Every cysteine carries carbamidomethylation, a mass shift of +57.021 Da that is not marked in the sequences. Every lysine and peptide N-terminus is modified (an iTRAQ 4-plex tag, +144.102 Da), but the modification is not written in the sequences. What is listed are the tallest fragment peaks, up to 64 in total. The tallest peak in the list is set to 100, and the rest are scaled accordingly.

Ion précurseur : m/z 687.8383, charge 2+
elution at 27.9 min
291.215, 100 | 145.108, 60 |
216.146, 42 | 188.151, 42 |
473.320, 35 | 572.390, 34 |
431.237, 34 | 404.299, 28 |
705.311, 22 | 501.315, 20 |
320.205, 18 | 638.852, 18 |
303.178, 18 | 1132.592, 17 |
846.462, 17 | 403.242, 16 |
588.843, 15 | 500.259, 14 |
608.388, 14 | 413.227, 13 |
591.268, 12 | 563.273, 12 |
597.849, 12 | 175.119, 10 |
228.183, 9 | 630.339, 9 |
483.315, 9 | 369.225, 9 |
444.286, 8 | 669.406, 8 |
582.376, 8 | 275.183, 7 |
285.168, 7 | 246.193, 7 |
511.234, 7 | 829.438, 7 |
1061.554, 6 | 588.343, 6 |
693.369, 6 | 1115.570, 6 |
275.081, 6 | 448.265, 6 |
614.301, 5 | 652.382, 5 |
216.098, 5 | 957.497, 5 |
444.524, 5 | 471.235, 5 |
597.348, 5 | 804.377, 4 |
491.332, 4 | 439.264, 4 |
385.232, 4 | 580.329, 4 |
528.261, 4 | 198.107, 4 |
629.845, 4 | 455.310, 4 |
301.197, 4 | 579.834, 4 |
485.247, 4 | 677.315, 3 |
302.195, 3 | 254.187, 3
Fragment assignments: 291.215 is y1 +K, 404.299 is y2 +L, 216.146 is b1 +A, 303.178 is b2 +S, 431.237 is b3 +Q, 591.268 is b4 +C, 705.311 is b5 +N, 804.377 is b6 +V, 473.320 is y3-H3PO4, 572.390 is y4-H3PO4, 846.462 is y6-H3PO4, 1061.554 is y8-H3PO4, 285.168 is b2-H2O, 413.227 is b3-H2O, 188.151 is a1, 275.183 is a2, 403.242 is a3, 563.273 is a4, 677.315 is a5, 638.852 is p-H3PO4^2+, 216.098 is SQ internal, 275.081 is CN internal, 145.108 is intact tag
Possible identities:
#1 ASQCNVS(+79.97)LK: almost certain
Modifications: phosphorylation on S7 | Molecular formula: C48[13C]6H96N15[15N]2O20PS | Monoisotopic mass: 1373.6618 Da | Share of listed intensity explained: 64% | Cleavages seen: 8 of 8 | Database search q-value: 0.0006 | Protein match: CTD small phosphatase-like protein (CTDSPL, O15194) | Measured neutral mass: 1373.662 Da | Order not fixed by the main ion series: none

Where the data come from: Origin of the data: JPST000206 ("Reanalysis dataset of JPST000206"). The sample was prepared from Homo sapiens. The sample: strain: HCT116; material: cells; extract: IMAC phosphopeptide enrichment; itraq mix: metastatic clone (116, 117) and non-metastatic parent clone (114, 115). For digestion, trypsin was used. These spectra were measured on LTQ Orbitrap Velos.